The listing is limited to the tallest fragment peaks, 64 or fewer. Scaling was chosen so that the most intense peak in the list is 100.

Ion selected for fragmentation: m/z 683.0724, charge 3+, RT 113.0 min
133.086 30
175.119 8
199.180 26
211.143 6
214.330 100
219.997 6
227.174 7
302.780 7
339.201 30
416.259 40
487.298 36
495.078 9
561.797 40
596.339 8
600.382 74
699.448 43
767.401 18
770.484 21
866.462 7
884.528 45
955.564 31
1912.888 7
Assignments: y1+ 175.119; a2+ 199.180; int. LP 211.143; b2+ 227.174; int. PLQ 339.201; y4+ 416.259; y5+ 487.298; int. PLQSGI 596.339; y6+ 600.382; y7+ 699.448; y8+ 770.484; y9+ 884.528; y10+ 955.564
Possible peptides:
1) LLPLQSGIGNVANAVLAGLAR	very likely
Modifications: none
Precursor mass error: +0.2 ppm
Bonds covered: 9 of 20
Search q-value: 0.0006
Residues whose order the peaks leave open: P3-V11, G18-A20

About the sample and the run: Peptides were generated by digestion with trypsin. The spectra were recorded on Q Exactive.